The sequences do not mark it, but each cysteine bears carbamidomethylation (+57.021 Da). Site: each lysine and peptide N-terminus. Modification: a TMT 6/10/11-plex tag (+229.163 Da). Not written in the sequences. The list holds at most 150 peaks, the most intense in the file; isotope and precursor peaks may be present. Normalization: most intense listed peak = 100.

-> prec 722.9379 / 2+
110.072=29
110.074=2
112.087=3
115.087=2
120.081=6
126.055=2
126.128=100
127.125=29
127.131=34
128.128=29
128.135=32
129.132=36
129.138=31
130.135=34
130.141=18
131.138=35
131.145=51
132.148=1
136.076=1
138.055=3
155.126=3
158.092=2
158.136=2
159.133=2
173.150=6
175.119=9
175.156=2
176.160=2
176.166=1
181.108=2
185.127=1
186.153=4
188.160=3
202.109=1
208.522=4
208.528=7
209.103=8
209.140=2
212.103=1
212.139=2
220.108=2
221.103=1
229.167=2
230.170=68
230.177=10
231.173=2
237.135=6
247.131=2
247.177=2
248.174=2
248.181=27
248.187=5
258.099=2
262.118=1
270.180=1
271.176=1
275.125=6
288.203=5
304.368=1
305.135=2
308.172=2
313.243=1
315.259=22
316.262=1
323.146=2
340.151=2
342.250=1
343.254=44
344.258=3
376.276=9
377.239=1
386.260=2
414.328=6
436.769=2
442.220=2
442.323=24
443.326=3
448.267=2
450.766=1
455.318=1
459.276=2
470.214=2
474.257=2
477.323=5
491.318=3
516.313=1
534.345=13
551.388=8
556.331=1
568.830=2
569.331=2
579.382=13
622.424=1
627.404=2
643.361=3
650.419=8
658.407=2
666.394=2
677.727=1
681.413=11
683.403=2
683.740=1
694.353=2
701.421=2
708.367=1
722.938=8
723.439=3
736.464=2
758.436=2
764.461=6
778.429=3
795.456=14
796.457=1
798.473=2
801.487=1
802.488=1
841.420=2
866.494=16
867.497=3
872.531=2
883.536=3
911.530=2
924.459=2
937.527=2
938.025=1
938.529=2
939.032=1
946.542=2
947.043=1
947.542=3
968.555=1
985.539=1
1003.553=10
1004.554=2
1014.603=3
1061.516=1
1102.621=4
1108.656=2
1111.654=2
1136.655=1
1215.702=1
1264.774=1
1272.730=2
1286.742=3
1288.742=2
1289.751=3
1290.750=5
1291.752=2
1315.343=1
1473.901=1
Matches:
1. LVHANFGTK [very strong, 99%]
PTMs: only the fixed ones
Calculated mass: 1443.8604 Da
Mass error: +0.6 ppm
Explained intensity: 77%
Bond coverage: 8 of 8
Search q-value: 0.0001
Precursor neutral mass: 1443.861 Da
Residues the ladder does not order: none
Annotated peaks: 376.276 is y1+, 477.323 is y2+, 534.345 is y3+, 681.413 is y4+, 795.456 is y5+, 866.494 is y6+, 1003.553 is y7+, 1102.621 is y8+, 343.254 is b1+, 442.323 is b2+, 579.382 is b3+, 650.419 is b4+, 764.461 is b5+, 911.530 is b6+, 968.555 is b7+, 778.429 is y5-NH3+, 985.539 is y7-H2O+, 315.259 is a1+, 414.328 is a2+, 551.388 is a3+, 622.424 is a4+, 736.464 is a5+, 883.536 is a6+, 722.938 is parent++, 181.108 is internal HA-CO, 209.103 is internal HA, 209.140 is internal VH-CO, 237.135 is internal VH, 262.118 is internal NF, 308.172 is internal VHA, 323.146 is internal HAN, 470.214 is internal HANF, 110.072 is immonium H, 120.081 is immonium F, 230.170 is intact tag, 126.128 is reporter, 127.125 is reporter, 127.131 is reporter, 128.128 is reporter, 128.135 is reporter, 129.132 is reporter, 129.138 is reporter, 130.135 is reporter, 130.141 is reporter, 131.138 is reporter, 131.145 is reporter, 132.148 is reporter M+1, 231.173 is intact tag M+1, 316.262 is a1+ M+1, 344.258 is b1+ M+1, 443.326 is b2+ M+1, 723.439 is parent++ M+1, 796.457 is y5+ M+1, 867.497 is y6+ M+1, 1004.554 is y7+ M+1

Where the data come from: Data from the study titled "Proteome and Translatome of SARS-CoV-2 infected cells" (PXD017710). Sample species: Homo sapiens. Human cells were infected with SARS-CoV-2 and their proteome and translatome were profiled at 2, 6, 10 and 24 hours after infection. Samples were multiplexed with TMT labelling, with a bridge channel of control sample, and the pooled multiplex was fractionated by high-pH reversed-phase chromatography. Sample details: run type: fraction series; material: cells; fraction: 8. Digestion of the proteins employed trypsin. Acquisition: HCD on Q Exactive HF.